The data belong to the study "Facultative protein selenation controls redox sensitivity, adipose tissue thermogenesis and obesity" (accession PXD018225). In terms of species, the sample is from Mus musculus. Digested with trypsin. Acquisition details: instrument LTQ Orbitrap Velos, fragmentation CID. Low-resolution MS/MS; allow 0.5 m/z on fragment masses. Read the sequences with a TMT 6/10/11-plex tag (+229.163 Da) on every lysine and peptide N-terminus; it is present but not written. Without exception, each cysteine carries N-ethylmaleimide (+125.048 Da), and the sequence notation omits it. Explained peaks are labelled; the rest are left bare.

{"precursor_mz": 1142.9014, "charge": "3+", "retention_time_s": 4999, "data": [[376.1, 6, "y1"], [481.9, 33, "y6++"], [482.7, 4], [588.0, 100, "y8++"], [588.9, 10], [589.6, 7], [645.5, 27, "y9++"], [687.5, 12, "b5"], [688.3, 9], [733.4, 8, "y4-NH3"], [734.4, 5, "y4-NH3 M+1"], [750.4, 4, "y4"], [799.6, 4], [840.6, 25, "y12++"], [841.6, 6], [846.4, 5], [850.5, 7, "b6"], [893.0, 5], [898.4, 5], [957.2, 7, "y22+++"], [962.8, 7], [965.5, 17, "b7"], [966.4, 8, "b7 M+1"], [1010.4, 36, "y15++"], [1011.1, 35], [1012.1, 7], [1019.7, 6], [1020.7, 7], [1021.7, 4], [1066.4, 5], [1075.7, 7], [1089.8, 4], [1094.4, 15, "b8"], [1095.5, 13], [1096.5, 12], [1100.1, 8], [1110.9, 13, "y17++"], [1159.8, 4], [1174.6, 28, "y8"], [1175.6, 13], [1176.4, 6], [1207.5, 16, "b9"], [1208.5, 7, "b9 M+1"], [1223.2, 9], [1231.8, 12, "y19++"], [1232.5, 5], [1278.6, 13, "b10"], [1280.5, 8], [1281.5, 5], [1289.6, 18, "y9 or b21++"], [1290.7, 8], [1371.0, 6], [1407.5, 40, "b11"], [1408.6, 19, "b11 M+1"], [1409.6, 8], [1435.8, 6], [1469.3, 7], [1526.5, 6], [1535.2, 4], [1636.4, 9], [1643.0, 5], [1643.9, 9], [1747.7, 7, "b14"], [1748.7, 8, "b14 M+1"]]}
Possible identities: {"DAAAEYDELAEPQDFQDDPDIVAFRK": 0.99}
PTMs: only the fixed ones; Calculated monoisotopic mass: 3425.6669 Da; Intensity explained: 63%; Backbone bonds with an ion: 14 of 25; Protein match: Dynactin subunit 4 (Dctn4, Q8CBY8); Residues: 378-403; Organism: Mus musculus; Precursor neutral mass: 3425.682 Da; Order not fixed by the main ion series: D1-A4, P12-D14, F15-D17, P19-D20, I21-V22, A23-R25